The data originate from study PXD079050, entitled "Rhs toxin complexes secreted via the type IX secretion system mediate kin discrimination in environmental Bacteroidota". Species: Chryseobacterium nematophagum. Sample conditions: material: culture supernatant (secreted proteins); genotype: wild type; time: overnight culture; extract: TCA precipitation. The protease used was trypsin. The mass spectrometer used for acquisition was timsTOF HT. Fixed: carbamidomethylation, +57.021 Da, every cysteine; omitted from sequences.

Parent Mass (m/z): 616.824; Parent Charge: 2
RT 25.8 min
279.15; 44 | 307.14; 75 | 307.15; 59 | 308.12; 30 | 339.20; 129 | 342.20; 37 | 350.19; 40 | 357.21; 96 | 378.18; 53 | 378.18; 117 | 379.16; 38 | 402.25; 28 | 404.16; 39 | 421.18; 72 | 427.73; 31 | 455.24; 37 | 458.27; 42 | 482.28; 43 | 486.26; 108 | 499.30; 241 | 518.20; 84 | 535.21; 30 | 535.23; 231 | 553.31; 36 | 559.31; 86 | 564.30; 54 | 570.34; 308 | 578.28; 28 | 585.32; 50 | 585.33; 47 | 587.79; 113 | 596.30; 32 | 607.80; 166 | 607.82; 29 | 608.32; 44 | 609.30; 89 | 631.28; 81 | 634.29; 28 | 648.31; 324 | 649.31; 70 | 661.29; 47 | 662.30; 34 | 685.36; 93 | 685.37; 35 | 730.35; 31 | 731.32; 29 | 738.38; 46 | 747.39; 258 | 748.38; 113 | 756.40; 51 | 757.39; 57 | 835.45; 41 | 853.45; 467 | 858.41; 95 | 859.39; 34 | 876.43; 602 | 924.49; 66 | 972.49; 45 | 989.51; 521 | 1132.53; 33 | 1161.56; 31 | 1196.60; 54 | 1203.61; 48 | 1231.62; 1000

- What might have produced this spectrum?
  DKLEVLNNCK - very strong

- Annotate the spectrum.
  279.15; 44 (unknown) | 307.14; 75 (unknown) | 307.15; 59 (y2+) | 308.12; 30 (unknown) | 339.20; 129 (b3-H2O+) | 342.20; 37 (LEV internal) | 350.19; 40 (unknown) | 357.21; 96 (b3+) | 378.18; 53 (unknown) | 378.18; 117 (unknown) | 379.16; 38 (unknown) | 402.25; 28 (unknown) | 404.16; 39 (y3-NH3+) | 421.18; 72 (y3+) | 427.73; 31 (unknown) | 455.24; 37 (b8-NH3++) | 458.27; 42 (unknown) | 482.28; 43 (unknown) | 486.26; 108 (b4+) | 499.30; 241 (unknown) | 518.20; 84 (y4-NH3+) | 535.21; 30 (unknown) | 535.23; 231 (y4+) | 553.31; 36 (unknown) | 559.31; 86 (y9++) | 564.30; 54 (unknown) | 570.34; 308 (unknown) | 578.28; 28 (unknown) | 585.32; 50 (b5+) | 585.33; 47 (unknown) | 587.79; 113 (unknown) | 596.30; 32 (unknown) | 607.80; 166 (precursor-H2O++) | 607.82; 29 (unknown) | 608.32; 44 (unknown) | 609.30; 89 (unknown) | 631.28; 81 (y5-NH3+) | 634.29; 28 (unknown) | 648.31; 324 (y5+) | 649.31; 70 (unknown) | 661.29; 47 (unknown) | 662.30; 34 (unknown) | 685.36; 93 (unknown) | 685.37; 35 (unknown) | 730.35; 31 (y6-NH3+) | 731.32; 29 (unknown) | 738.38; 46 (unknown) | 747.39; 258 (y6+) | 748.38; 113 (unknown) | 756.40; 51 (unknown) | 757.39; 57 (unknown) | 835.45; 41 (unknown) | 853.45; 467 (unknown) | 858.41; 95 (y7-H2O+) | 859.39; 34 (y7-NH3+) | 876.43; 602 (y7+) | 924.49; 66 (unknown) | 972.49; 45 (y8-NH3+) | 989.51; 521 (y8+) | 1132.53; 33 (unknown) | 1161.56; 31 (unknown) | 1196.60; 54 (unknown) | 1203.61; 48 (unknown) | 1231.62; 1000 (unknown)